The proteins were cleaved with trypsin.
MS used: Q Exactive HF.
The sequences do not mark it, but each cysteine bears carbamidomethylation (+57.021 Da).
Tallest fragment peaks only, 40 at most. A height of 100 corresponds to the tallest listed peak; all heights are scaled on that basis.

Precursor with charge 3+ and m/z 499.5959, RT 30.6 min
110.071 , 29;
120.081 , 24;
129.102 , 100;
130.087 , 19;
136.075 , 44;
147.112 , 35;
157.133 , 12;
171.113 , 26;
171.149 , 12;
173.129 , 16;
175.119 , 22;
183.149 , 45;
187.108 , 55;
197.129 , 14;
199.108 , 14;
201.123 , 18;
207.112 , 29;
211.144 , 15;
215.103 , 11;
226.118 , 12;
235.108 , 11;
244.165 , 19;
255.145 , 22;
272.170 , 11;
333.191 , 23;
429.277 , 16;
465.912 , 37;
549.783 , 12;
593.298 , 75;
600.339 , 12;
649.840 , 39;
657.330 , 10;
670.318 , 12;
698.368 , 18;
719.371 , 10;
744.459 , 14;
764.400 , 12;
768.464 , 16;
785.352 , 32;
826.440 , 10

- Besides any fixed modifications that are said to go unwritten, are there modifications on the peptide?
  None to report.

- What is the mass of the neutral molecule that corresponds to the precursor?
  It is 1495.766 Da, since (m/z − 1.00728) × 3 gives that value.

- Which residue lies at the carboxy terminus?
  K = lysine.

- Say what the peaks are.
  y1 at 147.112, y2 at 333.191, y5 at 719.371, y8(2+) at 549.783, y9(2+) at 593.298, y10(2+) at 649.840, y11(2+) at 698.368, y11(3+) at 465.912, b2 at 199.108, y1-H2O at 129.102, y1-NH3 at 130.087, a2 at 171.113, imm H at 110.071

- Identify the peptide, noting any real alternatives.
  1) TPISLEHEKEWK [99%]